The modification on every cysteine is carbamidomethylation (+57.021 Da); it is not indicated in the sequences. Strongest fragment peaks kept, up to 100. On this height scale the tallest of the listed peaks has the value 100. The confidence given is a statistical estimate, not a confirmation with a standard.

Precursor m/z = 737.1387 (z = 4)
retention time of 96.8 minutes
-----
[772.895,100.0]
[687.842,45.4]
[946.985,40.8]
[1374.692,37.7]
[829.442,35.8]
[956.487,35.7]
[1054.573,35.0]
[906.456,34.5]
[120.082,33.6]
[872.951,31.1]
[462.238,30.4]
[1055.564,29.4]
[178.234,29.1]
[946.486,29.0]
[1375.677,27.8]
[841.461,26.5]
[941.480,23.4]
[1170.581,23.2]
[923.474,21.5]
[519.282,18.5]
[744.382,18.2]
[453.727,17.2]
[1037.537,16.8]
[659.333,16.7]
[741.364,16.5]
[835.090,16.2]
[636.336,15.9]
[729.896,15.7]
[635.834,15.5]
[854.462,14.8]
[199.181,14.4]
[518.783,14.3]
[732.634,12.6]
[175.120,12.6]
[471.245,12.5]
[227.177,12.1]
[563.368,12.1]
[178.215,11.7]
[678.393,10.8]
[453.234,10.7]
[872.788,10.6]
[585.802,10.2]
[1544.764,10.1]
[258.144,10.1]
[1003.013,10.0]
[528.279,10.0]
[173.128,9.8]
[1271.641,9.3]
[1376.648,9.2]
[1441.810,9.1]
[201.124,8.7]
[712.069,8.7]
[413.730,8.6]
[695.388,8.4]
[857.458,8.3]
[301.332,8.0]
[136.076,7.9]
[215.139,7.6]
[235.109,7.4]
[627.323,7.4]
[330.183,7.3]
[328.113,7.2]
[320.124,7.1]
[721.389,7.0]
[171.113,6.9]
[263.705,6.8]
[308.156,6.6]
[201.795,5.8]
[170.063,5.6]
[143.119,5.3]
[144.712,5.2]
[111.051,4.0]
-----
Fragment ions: y1 +R = 175.12 | y4 +FLK = 563.37 | y5 +D = 678.39 | y6 +Y = 841.46 | y7 +D = 956.49 | y8 +V = 1055.56 | y8^2 = 528.28 | y9 +D = 1170.58 | y9^2 = 585.80 | y10^2 +F = 659.33 | y11 +G = 1374.69 | y11^2 = 687.84 | y12^2 +I = 744.38 | y13 +G = 1544.76 | y13^2 = 772.90 | y14^2 +L = 829.44 | y15^2 +S = 872.95 | y16^2 +F = 946.49 | y17^2 +L = 1003.01 | b5 = 627.32 | b6 +N = 741.36 | b7 +I = 854.46 | b8 +S = 941.48 | b8^2 = 471.25 | b9 +L = 1054.57 | b13^2 = 729.90 | b8-H2O = 923.47 | b8-H2O^2 = 462.24 | b9-NH3 = 1037.54 | b9-H2O^2 = 518.78 | b9-NH3^2 = 519.28 | b11-NH3 = 1271.64 | b11-H2O^2 = 635.83 | b13-NH3^2 = 721.39 | p-H2O^4 = 732.63 | int(LG-CO) = 143.12 | int(LG) = 171.11 | int(IS-CO) = 173.13 | int(IS) = 201.12 | int(FS) = 235.11 | int(SLG) = 258.14 | int(GFD) = 320.12 | immonium F = 120.08 | immonium Y = 136.08 | b11-H2O^2 iso1 = 636.34 | y16^2 iso1 = 946.99
Candidates:
1. QNIRDNISLFSLGIGFDVDYDFLKR (prob. 99%)
Modified residues: none
Calculated monoisotopic mass: 2944.5083 Da
Bond coverage: 18 of 24
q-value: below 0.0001

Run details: The proteins had been digested by trypsin. Mass spectrometer Orbitrap Fusion Lumos, fragmentation HCD.